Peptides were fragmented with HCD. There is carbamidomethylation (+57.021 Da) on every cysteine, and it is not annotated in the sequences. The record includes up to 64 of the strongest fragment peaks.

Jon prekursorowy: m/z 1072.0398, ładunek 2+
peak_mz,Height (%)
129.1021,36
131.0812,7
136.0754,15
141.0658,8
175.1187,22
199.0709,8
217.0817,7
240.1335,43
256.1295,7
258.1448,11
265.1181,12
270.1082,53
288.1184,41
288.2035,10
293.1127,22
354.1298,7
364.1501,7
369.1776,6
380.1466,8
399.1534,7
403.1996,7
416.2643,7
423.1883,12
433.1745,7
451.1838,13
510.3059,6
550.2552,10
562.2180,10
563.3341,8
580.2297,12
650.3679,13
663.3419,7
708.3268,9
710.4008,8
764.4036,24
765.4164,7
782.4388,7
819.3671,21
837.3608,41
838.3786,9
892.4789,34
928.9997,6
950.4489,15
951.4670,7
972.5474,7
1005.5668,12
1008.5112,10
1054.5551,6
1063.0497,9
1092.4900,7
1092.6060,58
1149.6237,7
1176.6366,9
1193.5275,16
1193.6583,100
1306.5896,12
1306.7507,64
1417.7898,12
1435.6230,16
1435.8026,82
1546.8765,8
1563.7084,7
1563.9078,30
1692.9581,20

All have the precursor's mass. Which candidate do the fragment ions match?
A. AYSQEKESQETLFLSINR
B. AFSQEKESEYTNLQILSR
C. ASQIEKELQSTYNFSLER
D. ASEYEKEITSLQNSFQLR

D: ASEYEKEITSLQNSFQLR.

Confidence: very strong
Marked peaks:
131.08,a2
136.08,Y immonium
141.07,b2-H2O
175.12,y1
270.11,b3-H2O
288.12,b3
288.20,y2
380.15,int(SEY)
416.26,y3
423.19,a4
433.17,b4-H2O
451.18,b4
550.26,int(EYEK)
562.22,b5-H2O
563.33,y4
580.23,b5
650.37,y5
708.33,b6
764.40,y6
782.44,y13 2+
819.37,b7-H2O
837.36,b7
892.48,y7
950.45,b8
1005.57,y8
1063.05,precursor-H2O 2+
1092.61,y9
1193.66,y10
1563.71,b14-NH3